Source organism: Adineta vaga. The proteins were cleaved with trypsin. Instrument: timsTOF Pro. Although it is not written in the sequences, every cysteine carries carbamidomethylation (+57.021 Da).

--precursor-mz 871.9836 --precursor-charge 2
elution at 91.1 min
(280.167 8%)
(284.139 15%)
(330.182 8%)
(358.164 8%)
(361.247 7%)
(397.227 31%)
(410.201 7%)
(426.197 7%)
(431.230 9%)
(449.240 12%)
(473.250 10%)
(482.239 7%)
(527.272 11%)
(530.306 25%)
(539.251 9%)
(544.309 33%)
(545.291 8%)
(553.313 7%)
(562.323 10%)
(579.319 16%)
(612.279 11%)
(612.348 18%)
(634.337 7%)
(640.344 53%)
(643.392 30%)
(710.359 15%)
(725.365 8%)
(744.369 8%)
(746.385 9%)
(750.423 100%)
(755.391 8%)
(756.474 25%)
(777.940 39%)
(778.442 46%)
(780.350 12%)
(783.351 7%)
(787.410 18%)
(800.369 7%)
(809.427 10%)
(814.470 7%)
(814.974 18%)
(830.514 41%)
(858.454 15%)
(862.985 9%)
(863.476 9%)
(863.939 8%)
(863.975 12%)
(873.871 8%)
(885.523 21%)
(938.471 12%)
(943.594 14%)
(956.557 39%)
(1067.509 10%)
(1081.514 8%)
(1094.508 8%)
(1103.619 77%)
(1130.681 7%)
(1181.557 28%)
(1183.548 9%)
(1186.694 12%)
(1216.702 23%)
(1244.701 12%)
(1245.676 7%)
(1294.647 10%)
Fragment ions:
* 284.139 = int(PW)
* 397.227 = int(PWI)
* 527.272 = b4
* 530.306 = y4
* 612.348 = a5
* 640.344 = b5
* 643.392 = y5
* 744.369 = int(PWIFAE)
* 750.423 = y12²⁺
* 756.474 = y6
* 787.410 = b6
* 814.470 = y13²⁺
* 858.454 = b7
* 862.985 = p-H2O²⁺
* 863.476 = p-NH3²⁺
* 863.975 = p-NH3²⁺ 13C
* 885.523 = y7
* 956.557 = y8
* 1103.619 = y9
* 1216.702 = y10
Match: DKPWIFAELLNIQR
Confidence in the match: confident
Elemental formula: C82H127N21O21; Calculated monoisotopic mass: 1741.9515 Da; Share of listed intensity explained: 50%; Backbone bonds with an ion: 9 of 13; Measured neutral mass: 1741.953 Da